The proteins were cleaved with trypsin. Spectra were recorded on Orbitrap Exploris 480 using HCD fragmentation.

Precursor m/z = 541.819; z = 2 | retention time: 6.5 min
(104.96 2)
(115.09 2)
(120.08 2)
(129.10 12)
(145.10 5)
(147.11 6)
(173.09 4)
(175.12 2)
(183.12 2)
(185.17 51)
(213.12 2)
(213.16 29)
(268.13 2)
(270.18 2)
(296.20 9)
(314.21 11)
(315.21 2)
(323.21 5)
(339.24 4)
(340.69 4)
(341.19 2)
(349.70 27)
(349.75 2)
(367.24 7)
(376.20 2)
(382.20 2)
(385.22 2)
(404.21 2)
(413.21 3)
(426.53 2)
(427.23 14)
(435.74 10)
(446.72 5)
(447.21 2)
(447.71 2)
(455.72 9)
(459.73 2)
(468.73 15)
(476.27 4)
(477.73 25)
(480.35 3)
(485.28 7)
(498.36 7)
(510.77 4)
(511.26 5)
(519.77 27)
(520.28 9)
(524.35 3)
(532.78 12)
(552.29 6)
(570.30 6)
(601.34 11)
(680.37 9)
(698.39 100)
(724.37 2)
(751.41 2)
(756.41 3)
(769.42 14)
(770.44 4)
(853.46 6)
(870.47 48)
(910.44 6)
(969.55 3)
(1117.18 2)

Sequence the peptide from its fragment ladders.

The 2+ precursor at m/z 541.819 corresponds to a neutral mass of 1081.623 Da.

We read the y series from the C-terminus, starting from water plus a proton (19.018):
y1 147.11: +128.09 = K
y? 601.34: +454.23 = a gap (residues unknown)
y? 698.39: +97.05 = P
y? 769.42: +71.03 = A
y? 870.47: +101.05 = T
y? 969.55: +99.08 = V
From the final y ion to the whole peptide (MH+): 113.08 = L/I

The b ions, taken from the N-terminus, build up from a proton (1.007):
b2 213.16: +212.15 = maybe L/I + V; order not shown
b3 314.21: +101.05 = T

From these steps alone: LVTAP[454.23]K. Read L as L or I.

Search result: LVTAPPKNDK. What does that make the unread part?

Gap 454.23 -> PKND (454.218)
Peptide mass: 1081.613 Da (calculated).

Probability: 0.99
Fragment annotation: 129.10 y(1)-H2O | 145.10 int. TA-CO | 147.11 y(1) | 173.09 int. TA | 185.17 a(2) | 213.16 b(2) | 296.20 b(3)-H2O | 314.21 b(3) | 323.21 int. PPK | 340.69 y(6)-H2O++ | 341.19 y(6)-NH3++ | 349.70 y(6)++ | 367.24 b(4)-H2O | 385.22 y(7)++ | 427.23 y(8)-NH3++ | 435.74 y(8)++ | 476.27 y(9)-H2O++ | 485.28 y(9)++ | 601.34 y(5) | 680.37 y(6)-H2O | 698.39 y(6) | 751.41 y(7)-H2O | 769.42 y(7) | 870.47 y(8) | 969.55 y(9)